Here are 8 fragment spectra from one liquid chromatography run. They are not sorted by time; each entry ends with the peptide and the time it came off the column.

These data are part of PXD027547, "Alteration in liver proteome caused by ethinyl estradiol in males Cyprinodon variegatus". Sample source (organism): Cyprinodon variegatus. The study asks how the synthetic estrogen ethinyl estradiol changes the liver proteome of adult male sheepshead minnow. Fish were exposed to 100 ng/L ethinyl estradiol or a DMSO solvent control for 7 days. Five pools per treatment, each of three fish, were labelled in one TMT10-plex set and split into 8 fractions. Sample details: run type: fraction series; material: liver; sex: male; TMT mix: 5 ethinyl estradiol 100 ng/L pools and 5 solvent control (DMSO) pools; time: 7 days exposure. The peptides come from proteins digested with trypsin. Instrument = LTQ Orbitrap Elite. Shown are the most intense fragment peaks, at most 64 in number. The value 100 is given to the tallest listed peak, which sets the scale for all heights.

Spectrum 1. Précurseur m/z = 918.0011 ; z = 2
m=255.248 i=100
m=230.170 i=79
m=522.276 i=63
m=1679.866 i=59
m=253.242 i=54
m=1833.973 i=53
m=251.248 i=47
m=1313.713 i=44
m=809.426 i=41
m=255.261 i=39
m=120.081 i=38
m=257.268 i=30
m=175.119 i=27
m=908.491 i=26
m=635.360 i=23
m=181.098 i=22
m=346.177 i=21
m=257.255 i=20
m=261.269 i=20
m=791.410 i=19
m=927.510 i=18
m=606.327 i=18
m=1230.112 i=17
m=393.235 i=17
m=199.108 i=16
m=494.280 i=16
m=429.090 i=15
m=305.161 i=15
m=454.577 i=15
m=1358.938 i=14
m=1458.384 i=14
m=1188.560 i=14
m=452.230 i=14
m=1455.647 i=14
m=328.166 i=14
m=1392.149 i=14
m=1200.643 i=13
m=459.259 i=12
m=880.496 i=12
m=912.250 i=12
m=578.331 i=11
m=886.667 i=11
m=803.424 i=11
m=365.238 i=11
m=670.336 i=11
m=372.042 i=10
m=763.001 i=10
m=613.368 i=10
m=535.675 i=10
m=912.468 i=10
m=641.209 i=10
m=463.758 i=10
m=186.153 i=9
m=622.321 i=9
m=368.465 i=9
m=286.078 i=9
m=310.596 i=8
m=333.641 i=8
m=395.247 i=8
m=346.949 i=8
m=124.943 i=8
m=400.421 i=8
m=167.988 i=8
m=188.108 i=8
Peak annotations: 175.119 y1, 927.510 y7, 1200.643 y10, 393.235 b1, 522.276 b2, 635.360 b3, 809.426 b5, 908.491 b6, 305.161 y2-NH3, 452.230 y3-NH3, 791.410 b5-H2O, 365.238 a1, 494.280 a2, 880.496 a6, 328.166 int. PTF-H2O, 346.177 int. PTF, 459.259 int. PTFL, 606.327 int. PTFLF, 120.081 imm F, 230.170 whole tag
Candidates, best first:
1. (+229.16)-YEISSVPTFLFFR | confident
Eluted at 186.1 min

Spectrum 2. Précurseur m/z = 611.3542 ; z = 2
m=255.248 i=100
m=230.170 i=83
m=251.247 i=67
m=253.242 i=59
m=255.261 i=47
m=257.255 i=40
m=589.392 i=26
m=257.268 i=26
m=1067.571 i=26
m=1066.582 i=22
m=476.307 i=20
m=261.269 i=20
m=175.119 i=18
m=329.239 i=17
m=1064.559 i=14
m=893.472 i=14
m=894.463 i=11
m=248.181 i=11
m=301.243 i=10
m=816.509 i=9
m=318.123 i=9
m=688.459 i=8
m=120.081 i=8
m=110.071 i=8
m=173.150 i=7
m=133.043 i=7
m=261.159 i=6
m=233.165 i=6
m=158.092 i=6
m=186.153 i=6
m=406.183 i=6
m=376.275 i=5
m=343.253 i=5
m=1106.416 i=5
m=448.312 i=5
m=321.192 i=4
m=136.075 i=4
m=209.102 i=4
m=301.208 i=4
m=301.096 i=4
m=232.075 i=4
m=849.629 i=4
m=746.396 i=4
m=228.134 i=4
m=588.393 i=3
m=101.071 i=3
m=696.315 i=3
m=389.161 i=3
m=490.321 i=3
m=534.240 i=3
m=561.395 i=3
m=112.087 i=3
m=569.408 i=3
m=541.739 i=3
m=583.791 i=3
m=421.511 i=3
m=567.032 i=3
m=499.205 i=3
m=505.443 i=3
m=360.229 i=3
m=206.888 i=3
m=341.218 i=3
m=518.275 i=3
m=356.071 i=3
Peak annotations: 175.119 y1, 406.183 y3, 534.240 y4, 746.396 y6, 893.472 y7, 329.239 b1, 476.307 b2, 589.392 b3, 688.459 b4, 816.509 b5, 158.092 y1-NH3, 318.123 y2-NH3, 389.161 y3-NH3, 301.243 a1, 448.312 a2, 561.395 a3, 341.218 int. IVQ, 360.229 int. FIV, 101.071 imm Q, 112.087 imm R-NH3, 120.081 imm F, 133.043 imm C(cam), 230.170 whole tag
Candidates, best first:
1. (+229.16)-VFIVQAC(+57.02)R | confident
Eluted at 101.1 min

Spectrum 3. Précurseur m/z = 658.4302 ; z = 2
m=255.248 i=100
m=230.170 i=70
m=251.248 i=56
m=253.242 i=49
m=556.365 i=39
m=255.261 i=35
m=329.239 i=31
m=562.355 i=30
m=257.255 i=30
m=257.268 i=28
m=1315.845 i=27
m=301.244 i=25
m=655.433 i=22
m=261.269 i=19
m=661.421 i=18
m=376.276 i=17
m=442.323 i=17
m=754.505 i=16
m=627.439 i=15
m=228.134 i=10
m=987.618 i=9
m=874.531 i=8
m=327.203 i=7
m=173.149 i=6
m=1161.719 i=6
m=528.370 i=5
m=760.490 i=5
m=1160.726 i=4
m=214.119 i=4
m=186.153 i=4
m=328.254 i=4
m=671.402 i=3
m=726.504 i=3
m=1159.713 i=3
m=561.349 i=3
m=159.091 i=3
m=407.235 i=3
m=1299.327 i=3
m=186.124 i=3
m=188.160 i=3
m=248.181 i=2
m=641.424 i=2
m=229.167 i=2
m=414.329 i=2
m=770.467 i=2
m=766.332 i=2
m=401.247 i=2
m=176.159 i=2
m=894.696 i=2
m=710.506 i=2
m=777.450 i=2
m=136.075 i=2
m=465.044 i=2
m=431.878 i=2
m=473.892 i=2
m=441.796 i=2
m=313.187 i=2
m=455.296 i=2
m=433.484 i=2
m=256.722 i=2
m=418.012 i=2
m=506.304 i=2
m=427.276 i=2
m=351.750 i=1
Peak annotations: 376.276 y1, 562.355 y2, 661.421 y3, 760.490 y4, 874.531 y5, 987.618 y6, 329.239 b1, 442.323 b2, 556.365 b3, 655.433 b4, 754.505 b5, 301.244 a1, 414.329 a2, 528.370 a3, 627.439 a4, 726.504 a5, 1315.845 precursor, 313.187 int. NVV, 327.203 int. LNV, 159.091 imm W, 230.170 whole tag
Candidates, best first:
1. (+229.16)-VLNVVWK(+229.16) | confident
Eluted at 134.5 min

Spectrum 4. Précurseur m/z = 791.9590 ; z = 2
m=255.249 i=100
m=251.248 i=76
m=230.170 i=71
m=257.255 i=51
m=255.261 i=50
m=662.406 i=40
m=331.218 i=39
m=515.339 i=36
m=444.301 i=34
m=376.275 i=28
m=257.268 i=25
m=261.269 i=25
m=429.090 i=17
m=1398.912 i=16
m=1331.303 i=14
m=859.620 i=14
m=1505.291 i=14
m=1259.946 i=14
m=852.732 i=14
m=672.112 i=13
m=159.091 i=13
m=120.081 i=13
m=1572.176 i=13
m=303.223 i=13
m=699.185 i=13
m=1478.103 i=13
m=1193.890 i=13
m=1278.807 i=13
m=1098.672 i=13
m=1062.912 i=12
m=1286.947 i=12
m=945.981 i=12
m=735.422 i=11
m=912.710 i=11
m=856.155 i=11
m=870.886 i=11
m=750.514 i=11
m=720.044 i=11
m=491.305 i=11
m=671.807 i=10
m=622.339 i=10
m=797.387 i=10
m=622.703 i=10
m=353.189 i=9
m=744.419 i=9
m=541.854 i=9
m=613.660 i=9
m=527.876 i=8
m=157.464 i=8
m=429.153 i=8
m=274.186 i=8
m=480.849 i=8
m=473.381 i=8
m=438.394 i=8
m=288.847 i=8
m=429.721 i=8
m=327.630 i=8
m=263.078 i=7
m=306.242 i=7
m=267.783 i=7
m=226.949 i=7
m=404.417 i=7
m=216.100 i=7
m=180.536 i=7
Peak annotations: 376.275 y1, 491.305 y2, 622.339 y3, 735.422 y4, 331.218 b1, 444.301 b2, 515.339 b3, 662.406 b4, 303.223 a1, 120.081 imm F, 159.091 imm W, 230.170 whole tag
Candidates, best first:
1. (+229.16)-TLAFWLMDK(+229.16) | confident
Eluted at 171.4 min

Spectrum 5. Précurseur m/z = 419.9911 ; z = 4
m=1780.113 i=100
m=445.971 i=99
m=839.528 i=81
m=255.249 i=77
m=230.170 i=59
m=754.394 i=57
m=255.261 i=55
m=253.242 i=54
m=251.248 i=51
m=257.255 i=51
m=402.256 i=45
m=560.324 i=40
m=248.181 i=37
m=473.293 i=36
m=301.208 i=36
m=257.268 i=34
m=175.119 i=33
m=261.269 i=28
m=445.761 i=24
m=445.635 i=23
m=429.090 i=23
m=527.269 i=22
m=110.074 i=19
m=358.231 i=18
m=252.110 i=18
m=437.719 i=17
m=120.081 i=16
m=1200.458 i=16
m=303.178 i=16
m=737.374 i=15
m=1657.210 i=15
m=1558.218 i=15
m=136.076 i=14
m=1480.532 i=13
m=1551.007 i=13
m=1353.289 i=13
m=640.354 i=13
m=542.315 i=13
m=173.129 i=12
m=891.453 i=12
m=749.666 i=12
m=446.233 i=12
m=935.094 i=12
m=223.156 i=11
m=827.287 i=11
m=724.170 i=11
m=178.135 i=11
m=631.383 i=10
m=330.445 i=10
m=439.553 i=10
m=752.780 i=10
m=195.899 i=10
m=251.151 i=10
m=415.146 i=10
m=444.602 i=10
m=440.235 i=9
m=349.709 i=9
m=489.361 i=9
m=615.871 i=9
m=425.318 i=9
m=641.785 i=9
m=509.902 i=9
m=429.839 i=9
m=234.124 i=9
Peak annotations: 175.119 y1, 303.178 y2, 440.235 y3, 527.269 y4, 640.354 y5, 754.394 y6, 891.453 y7, 446.233 y7++, 301.208 b1, 402.256 b2, 473.293 b3, 560.324 b4, 737.374 y6-NH3, 437.719 y7-NH3++, 542.315 b4-H2O, 230.170 whole tag
Candidates, best first:
1. (+229.16)-ATASILHNLSHQR | confident
Eluted at 68.3 min

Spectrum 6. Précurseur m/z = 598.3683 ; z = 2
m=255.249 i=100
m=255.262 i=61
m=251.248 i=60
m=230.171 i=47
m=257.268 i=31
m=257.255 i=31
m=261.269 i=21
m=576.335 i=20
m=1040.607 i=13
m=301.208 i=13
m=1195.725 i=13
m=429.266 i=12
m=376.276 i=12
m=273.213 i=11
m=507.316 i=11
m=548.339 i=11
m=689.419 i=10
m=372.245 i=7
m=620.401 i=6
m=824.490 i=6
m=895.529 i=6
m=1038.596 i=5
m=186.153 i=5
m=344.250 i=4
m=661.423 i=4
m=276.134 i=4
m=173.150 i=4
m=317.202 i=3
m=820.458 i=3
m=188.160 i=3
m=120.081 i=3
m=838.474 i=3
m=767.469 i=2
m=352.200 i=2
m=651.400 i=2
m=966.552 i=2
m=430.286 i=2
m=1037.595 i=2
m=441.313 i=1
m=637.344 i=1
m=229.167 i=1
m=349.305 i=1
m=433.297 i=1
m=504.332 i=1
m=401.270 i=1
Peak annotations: 376.276 y1, 507.316 y2, 620.401 y3, 767.469 y4, 824.490 y5, 895.529 y6, 301.208 b1, 372.245 b2, 429.266 b3, 576.335 b4, 689.419 b5, 820.458 b6, 273.213 a1, 344.250 a2, 401.270 a3, 548.339 a4, 661.423 a5, 1195.725 precursor, 276.134 int. AGF, 120.081 imm F, 230.171 whole tag
Candidates, best first:
1. (+229.16)-AAGFLMK(+229.16) | confident
Eluted at 110.2 min

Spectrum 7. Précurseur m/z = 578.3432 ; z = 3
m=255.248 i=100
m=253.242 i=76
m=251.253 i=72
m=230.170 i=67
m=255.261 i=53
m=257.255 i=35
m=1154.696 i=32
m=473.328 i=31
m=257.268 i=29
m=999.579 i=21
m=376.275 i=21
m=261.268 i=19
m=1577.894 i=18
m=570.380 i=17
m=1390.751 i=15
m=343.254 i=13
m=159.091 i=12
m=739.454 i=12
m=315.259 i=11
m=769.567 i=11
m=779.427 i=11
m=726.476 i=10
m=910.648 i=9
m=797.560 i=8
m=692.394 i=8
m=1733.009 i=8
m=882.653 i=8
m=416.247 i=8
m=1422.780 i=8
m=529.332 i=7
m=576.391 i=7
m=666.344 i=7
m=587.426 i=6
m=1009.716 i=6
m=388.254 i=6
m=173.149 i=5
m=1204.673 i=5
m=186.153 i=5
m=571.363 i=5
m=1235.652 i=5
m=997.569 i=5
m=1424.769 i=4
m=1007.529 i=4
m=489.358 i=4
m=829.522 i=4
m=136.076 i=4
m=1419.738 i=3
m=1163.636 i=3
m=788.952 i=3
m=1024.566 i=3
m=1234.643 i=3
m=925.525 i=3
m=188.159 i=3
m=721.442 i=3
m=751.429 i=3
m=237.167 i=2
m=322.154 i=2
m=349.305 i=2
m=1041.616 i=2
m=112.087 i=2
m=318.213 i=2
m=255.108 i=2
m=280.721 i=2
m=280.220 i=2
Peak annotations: 376.275 y1, 473.328 y2, 237.167 y2++, 570.380 y3, 726.476 y4, 1041.616 y7, 1204.673 y8, 1390.751 y9, 343.254 b1, 529.332 b2, 692.394 b3, 779.427 b4, 1007.529 b6, 1163.636 b7, 315.259 a1, 751.429 a4, 1733.009 precursor, 112.087 imm R-NH3, 136.076 imm Y, 159.091 imm W, 230.170 whole tag
Candidates, best first:
1. (+229.16)-IWYSLDRPPK(+229.16) | confident
Probable co-eluting peptide: (+229.16)-K(+229.16)PLIVFTPK(+229.16), 3+, precursor 577.39. Ions: 721.442 y4, 797.560 b3, 910.648 b4, 1009.716 b5
Eluted at 112.8 min

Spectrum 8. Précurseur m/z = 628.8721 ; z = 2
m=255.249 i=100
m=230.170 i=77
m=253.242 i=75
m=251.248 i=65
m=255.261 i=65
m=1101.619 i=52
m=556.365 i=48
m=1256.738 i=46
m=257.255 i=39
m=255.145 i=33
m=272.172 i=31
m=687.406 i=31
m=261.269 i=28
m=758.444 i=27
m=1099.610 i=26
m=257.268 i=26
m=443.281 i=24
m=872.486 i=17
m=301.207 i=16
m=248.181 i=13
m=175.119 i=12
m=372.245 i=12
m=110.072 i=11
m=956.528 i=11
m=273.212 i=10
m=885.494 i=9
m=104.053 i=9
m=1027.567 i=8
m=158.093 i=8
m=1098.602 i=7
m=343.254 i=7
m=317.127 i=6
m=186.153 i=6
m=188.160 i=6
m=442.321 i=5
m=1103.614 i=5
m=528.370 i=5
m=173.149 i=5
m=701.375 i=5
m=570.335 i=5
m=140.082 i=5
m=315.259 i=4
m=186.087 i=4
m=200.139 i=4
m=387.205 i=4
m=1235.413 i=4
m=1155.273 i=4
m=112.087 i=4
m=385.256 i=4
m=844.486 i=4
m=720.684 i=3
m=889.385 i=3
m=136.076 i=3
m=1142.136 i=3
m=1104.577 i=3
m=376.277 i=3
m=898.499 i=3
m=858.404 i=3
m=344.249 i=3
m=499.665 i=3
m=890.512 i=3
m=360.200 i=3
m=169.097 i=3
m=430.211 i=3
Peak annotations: 175.119 y1, 272.172 y2, 385.256 y3, 570.335 y5, 701.375 y6, 885.494 y8, 956.528 y9, 301.207 b1, 372.245 b2, 443.281 b3, 556.365 b4, 687.406 b5, 758.444 b6, 872.486 b7, 158.093 y1-NH3, 255.145 y2-NH3, 273.212 a1, 344.249 a2, 528.370 a4, 844.486 a7, 1256.738 precursor, 317.127 int. MAN, 387.205 int. AALM, 430.211 int. LMAN, 104.053 imm M, 112.087 imm R-NH3, 230.170 whole tag
Candidates, best first:
1. (+229.16)-AAALMANIPR | confident
Eluted at 110.9 min